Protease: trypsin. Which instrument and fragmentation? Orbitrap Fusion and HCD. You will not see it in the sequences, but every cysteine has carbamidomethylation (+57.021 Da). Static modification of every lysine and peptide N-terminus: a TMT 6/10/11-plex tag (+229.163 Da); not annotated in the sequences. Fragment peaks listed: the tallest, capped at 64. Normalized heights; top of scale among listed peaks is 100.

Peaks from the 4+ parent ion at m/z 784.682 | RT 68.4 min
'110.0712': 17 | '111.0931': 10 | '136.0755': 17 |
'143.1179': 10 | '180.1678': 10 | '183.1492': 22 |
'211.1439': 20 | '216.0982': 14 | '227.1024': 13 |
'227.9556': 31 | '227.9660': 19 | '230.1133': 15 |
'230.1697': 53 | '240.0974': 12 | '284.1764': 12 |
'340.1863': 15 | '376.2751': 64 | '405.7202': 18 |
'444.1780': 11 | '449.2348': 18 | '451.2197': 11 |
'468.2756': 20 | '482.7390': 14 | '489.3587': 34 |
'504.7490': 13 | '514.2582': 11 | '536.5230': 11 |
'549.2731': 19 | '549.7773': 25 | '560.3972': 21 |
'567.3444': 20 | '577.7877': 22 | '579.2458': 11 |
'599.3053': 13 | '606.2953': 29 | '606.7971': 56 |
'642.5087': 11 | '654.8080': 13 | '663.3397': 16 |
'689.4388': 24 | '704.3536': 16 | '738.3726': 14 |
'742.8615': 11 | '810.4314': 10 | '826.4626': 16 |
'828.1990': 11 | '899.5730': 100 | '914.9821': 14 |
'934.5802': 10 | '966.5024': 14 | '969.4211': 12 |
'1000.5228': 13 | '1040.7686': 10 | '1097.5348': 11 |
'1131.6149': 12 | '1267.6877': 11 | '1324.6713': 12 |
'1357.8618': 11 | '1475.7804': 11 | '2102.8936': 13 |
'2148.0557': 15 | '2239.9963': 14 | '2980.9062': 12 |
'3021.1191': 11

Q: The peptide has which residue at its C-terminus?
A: Residue: lysine (K).

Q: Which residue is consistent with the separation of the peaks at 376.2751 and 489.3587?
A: gap=113.0836; residue=leucine or isoleucine (L/I); residue mass=113.0841

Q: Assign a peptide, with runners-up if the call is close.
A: THVQDSEAGGITQQIGATNVPIEAIK
Confidence: 0.99

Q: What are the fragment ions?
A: Imm-H at 110.0712 | internal PI-CO at 183.1492 | internal PI at 211.1439 | internal TN at 216.0982 | internal TQ at 230.1133 | intact tag at 230.1697 | b3(2+) at 284.1764 | internal PIE at 340.1863 | y1 at 376.2751 | b5(2+) at 405.7202 | b6(2+) at 449.2348 | b2 at 468.2756 | y2 at 489.3587 | b7-H2O(2+) at 504.7490 | b8(2+) at 549.2731 | b8(2+) iso1 at 549.7773 | y3 at 560.3972 | b3 at 567.3444 | b9(2+) at 577.7877 | b10(2+) at 606.2953 | y4 at 689.4388 | b12-H2O(2+) at 704.3536 | b5 at 810.4314 | y6 at 899.5730 | b8 at 1097.5348 | b11 at 1324.6713

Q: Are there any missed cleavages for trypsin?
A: Missed sites: 0.

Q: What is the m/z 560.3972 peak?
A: The ion observed at m/z 560.3972 is y3. It represents the last 3 residues (AIK), charge 1+.

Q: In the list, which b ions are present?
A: b2, b3, b5, b6, b8, b9, b10 and b11.

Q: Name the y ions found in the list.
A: y1, y2, y3, y4 and y6.